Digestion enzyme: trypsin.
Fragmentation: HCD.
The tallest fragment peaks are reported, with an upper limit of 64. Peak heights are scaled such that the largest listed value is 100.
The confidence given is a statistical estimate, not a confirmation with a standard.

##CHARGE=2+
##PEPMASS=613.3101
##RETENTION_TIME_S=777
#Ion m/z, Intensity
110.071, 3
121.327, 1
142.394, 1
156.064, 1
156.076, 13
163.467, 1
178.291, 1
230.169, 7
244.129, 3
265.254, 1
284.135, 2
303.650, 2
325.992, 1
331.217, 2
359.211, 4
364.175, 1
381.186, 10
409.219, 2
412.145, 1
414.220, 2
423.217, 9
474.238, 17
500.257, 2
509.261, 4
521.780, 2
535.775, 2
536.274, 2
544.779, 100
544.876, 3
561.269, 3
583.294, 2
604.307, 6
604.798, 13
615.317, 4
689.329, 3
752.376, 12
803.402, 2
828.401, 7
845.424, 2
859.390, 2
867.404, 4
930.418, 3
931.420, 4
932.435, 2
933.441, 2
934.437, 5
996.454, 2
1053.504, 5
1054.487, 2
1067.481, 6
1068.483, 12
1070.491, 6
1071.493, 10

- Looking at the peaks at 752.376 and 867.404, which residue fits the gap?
  The interval measures 115.028 and matches aspartate (D), residue mass 115.027.

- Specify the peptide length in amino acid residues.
  Peptide length = 9 residues.

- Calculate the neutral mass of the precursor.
  The expression (m/z − 1.00728) × 2 evaluates to 1224.606 Da.

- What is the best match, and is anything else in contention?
  1. [+229.1629]-EDSQRPGAH 0.99

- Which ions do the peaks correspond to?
  m/z 156.08: y1
m/z 284.14: y3
m/z 381.19: y4
m/z 752.38: y7
m/z 867.40: y8
m/z 359.21: b1
m/z 474.24: b2
m/z 561.27: b3
m/z 689.33: b4
m/z 845.42: b5
m/z 423.22: b5(2+)
m/z 500.26: b7(2+)
m/z 535.78: b8(2+)
m/z 828.40: b5-NH3
m/z 1053.50: b8-NH3
m/z 331.22: a1
m/z 604.31: parent-H2O(2+)
m/z 604.80: parent-NH3(2+)
m/z 110.07: imm. H
m/z 230.17: whole tag
m/z 536.27: b8(2+) 13C

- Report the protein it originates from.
  Heterogeneous nuclear ribonucleoprotein A1 (HNRNPA1, P09651, Homo sapiens), residues 93 to 101 (not unique: other genes encoding it, 2).

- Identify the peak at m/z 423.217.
  The signal at m/z 423.217 corresponds to b5(2+), namely the first 5 residues (EDSQR), charge 2+.